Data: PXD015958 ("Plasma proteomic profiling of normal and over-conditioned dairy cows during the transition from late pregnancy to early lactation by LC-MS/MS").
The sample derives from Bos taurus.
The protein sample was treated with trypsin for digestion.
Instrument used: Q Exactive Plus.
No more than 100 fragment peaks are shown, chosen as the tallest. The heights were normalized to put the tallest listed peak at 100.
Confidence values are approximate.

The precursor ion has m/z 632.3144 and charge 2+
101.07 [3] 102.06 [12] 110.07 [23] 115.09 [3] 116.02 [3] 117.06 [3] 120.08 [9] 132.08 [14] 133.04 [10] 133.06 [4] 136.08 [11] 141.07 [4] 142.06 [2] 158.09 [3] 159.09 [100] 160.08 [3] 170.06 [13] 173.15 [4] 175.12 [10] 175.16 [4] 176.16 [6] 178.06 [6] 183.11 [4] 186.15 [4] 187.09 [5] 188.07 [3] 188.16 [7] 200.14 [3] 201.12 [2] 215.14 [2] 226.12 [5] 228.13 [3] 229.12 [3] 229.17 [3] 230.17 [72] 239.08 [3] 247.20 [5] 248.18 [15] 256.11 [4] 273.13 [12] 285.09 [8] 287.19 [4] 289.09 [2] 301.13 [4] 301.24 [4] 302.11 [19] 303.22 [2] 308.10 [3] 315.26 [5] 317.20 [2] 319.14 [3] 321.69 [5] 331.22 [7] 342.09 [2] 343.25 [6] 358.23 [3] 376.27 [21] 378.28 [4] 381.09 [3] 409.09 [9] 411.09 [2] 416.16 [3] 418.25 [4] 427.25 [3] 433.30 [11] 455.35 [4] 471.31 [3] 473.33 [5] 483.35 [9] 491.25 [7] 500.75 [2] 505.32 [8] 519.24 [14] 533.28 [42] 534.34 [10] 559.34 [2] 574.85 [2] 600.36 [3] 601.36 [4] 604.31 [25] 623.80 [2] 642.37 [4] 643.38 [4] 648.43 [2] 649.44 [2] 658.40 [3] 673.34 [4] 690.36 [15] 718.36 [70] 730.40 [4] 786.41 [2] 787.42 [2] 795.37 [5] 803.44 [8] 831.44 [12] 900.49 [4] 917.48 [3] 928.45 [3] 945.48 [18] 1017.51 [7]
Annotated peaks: y(1) 133.06, imm W 159.09, intact tag 230.17, y(2)-H2O 301.13, y(2)-NH3 302.11, a(1) 303.22, y(2) 319.14, b(1) 331.22, y(3)-NH3 416.16, b(2) 418.25, b(3) 533.28, b(4) 604.31, parent-NH3++ 623.80, a(5) 690.36, b(5) 718.36, a(6) 803.44, b(6) 831.44, b(7)-NH3 928.45, b(7) 945.48
Ranked matches:
1. (tmt)-TSDANINWN (near certain)
Mods: a TMT 6/10/11-plex tag on the N-terminus; Formula: C51[13C]4H83N14[15N]O19; Calculated monoisotopic mass: 1262.6094 Da; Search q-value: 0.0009; Source protein: Serotransferrin (TF, Q29443); Location: 457-465; Measured neutral mass: 1262.614 Da